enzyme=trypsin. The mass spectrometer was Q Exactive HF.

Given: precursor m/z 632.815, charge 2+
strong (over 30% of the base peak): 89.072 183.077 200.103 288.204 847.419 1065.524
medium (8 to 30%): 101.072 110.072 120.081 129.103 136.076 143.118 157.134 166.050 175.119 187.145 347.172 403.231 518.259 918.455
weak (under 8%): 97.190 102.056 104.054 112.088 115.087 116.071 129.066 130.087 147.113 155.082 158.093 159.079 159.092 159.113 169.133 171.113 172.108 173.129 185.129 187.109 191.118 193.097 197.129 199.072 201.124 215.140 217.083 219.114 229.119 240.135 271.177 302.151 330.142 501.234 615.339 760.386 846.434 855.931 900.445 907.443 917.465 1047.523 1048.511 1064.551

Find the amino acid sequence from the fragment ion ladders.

Precursor neutral mass is 1263.615 Da (m/z 632.815, charge state 2+).

y series, read from the C-terminus, starting from water plus a proton (19.018):
y1 175.119: +156.101 = R
y2 288.204: +113.085 = L/I
y3 403.231: +115.027 = D
y4 518.259: +115.028 = possibly D
y6 760.386: +242.127 = a gap that could be E + L/I, or K + N
y7 847.419: +87.033 = S
y8 918.455: +71.036 = A
y9 1065.524: +147.069 = F
Final y -> MH+: 199.10 = a gap that could be A + Q

Here is the b series, read from the N-terminus and starting from a proton (1.007):
b2 200.103: +199.096 = a gap that could be A + Q
b3 347.172: +147.069 = F

Partial sequence: <199.096>FAS<242.127><115.028>DLR. Mass does not tell L from I, so L stands for either.

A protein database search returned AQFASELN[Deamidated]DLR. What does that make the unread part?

- AQ: calculated 199.096, observed 199.096
- EL: calculated 242.127, observed 242.127
- N[Deamidated]: calculated 115.027, observed 115.028
Total: 1263.610 Da calculated, 1263.615 Da from the precursor.

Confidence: almost certain
Interpreted peaks: y1 = 175.119, y2 = 288.204, y3 = 403.231, y4 = 518.259, y6 = 760.386, y7 = 847.419, y8 = 918.455, y9 = 1065.524, b2 = 200.103, b3 = 347.172, y1-NH3 = 158.093, y2-NH3 = 271.177, y4-NH3 = 501.234, y8-H2O = 900.445, b2-NH3 = 183.077, b3-NH3 = 330.142, a2 = 172.108, int FA-CO = 191.118, int SE-H2O = 199.072, int LN[Deamidated]-CO = 201.124, int SE = 217.083, int FA = 219.114, int LN[Deamidated] = 229.119, imm(Q) = 101.072, imm(E) = 102.056, imm(R-NH3) = 112.088, imm(F) = 120.081